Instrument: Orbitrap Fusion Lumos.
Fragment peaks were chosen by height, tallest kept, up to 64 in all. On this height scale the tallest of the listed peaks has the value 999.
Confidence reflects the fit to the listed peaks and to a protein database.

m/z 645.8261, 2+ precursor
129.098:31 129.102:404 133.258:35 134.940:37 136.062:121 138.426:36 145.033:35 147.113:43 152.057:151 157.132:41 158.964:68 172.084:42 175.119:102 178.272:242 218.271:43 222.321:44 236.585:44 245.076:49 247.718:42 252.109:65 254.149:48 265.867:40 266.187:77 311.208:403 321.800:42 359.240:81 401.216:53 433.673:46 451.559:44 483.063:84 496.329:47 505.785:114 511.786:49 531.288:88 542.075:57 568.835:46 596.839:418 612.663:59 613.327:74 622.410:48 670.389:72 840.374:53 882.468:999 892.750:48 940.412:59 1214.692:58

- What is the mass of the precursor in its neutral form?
  Neutral mass: 1289.638 Da; formula: (m/z − 1.00728) × 2.

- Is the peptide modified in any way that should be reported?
  Yes, namely phosphorylation on S1.

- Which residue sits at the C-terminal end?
  That is arginine (R).

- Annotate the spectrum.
  175.119 = y1; 401.216 = y3; 670.389 = y6; 882.468 = y8; 505.785 = y9++; 311.208 = b3-H3PO4; 596.839 = precursor-H3PO4++

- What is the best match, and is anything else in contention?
  - S[Phospho]IKPDAVVPER | near certain, 99%

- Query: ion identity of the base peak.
  m/z 882.468 corresponds to y8, i.e. the last 8 residues (PDAVVPER), charge 1+.

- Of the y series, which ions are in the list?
  y1, y3, y6, y8 and y9.